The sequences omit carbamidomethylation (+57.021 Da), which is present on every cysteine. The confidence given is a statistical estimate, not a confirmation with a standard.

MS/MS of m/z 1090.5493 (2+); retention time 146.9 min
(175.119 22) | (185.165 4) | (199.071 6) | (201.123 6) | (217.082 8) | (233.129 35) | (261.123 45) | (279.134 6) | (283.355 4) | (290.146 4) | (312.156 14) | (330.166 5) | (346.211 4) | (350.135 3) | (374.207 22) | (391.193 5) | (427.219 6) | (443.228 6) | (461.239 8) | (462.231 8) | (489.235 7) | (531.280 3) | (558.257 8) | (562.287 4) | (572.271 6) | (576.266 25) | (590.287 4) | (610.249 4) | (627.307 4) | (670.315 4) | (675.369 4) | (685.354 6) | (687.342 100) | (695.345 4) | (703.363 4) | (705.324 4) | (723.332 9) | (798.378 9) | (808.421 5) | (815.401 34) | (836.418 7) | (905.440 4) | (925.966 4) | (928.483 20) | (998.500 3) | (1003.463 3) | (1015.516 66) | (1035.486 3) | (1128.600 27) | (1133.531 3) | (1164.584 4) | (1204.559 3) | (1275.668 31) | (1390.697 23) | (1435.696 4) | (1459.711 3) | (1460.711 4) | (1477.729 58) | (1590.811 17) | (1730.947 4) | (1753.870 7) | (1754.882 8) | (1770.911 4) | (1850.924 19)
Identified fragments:
| m/z | ion |
|---|---|
| 175.12 | y1 |
| 290.15 | y2 |
| 391.19 | y3 |
| 462.23 | y4 |
| 687.34 | y6 |
| 815.40 | y7 |
| 928.48 | y8 |
| 1015.52 | y9 |
| 1128.60 | y10 |
| 1275.67 | y11 |
| 1390.70 | y12 |
| 1477.73 | y13 |
| 1753.87 | y15 |
| 1850.92 | y16 |
| 925.97 | y16(2+) |
| 217.08 | b2 |
| 330.17 | b3 |
| 427.22 | b4 |
| 590.29 | b5 |
| 703.36 | b6 |
| 1590.81 | b14 |
| 670.32 | y6-NH3 |
| 798.38 | y7-NH3 |
| 1459.71 | y13-H2O |
| 1460.71 | y13-NH3 |
| 199.07 | b2-H2O |
| 312.16 | b3-H2O |
| 572.27 | b5-H2O |
| 685.35 | b6-H2O |
| 562.29 | a5 |
| 675.37 | a6 |
| 201.12 | LS internal |
| 233.13 | PY-CO internal |
| 261.12 | PY internal |
| 350.14 | SDF internal |
| 374.21 | LPY internal |
| 461.24 | PYLS internal |
| 576.27 | PYLSD internal |
| 723.33 | PYLSDF internal |
| 1754.88 | y15 isotope |
Ranking: {"DTLPYLSDFLSLQPQATDR": 0.99}
Mods: none
Monoisotopic mass: 2179.0797 Da
Precursor mass error: +2.0 ppm
Share of listed intensity explained: 87%
Source protein: Glucuronokinase with putative uridyl pyrophosphorylase (A0A8C4DY47)
Protein positions: 194-212
Protein's organism: Dicentrarchus labrax
Neutral mass: 2179.084 Da

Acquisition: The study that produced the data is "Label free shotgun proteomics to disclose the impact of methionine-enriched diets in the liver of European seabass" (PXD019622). Material from Dicentrarchus labrax was analysed. Recorded for this sample: material: liver; time: 85 days of feeding. The enzyme used for digestion was trypsin. Which instrument? Q Exactive.